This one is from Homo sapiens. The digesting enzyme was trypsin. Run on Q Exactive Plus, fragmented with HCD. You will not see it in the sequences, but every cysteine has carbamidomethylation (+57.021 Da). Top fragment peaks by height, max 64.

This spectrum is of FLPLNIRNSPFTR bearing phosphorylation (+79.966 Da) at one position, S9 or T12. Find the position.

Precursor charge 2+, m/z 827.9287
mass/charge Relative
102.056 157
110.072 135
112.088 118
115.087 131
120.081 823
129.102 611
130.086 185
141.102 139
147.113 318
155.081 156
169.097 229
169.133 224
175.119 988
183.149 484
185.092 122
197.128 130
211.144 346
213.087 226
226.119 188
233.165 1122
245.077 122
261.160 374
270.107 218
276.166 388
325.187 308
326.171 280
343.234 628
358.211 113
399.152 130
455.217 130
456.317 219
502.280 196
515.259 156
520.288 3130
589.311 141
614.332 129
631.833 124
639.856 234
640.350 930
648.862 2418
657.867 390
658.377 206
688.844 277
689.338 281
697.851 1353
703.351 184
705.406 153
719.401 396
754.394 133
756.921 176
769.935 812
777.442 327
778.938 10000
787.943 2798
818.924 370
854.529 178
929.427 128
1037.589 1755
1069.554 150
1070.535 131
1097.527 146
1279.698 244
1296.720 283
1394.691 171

When tested against y2+ at 276.166 and y4+ at 520.288, the placement at S9 holds and the placement at T12 does not. The modified site is S9, giving FLPLNIRNS(ph)PFTR.

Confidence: 0.99
Marked peaks: 778.938 precursor-H3PO4++ | 520.288 y4+ | 648.862 y11-H3PO4++ | 1037.589 b9-H3PO4+ | 697.851 y11++ | 233.165 a2+ | 175.119 y1+ | 120.081 immonium F | 183.149 int LP-CO | 276.166 y2+ | 261.160 b2+ | 818.924 precursor-H2O++ | 211.144 int LP | 325.187 int PLN | 1296.720 y11-H3PO4+ | 689.338 y11-NH3++ | 688.844 y11-H2O++ | 502.280 y4-H2O+ | 703.351 y6-H3PO4+ | 854.529 b7+ | 1394.691 y11+ | 705.406 y12-H3PO4++ | 589.311 y5-H3PO4+ | 754.394 y12++ | 112.088 immonium R-NH3 | 358.211 b3+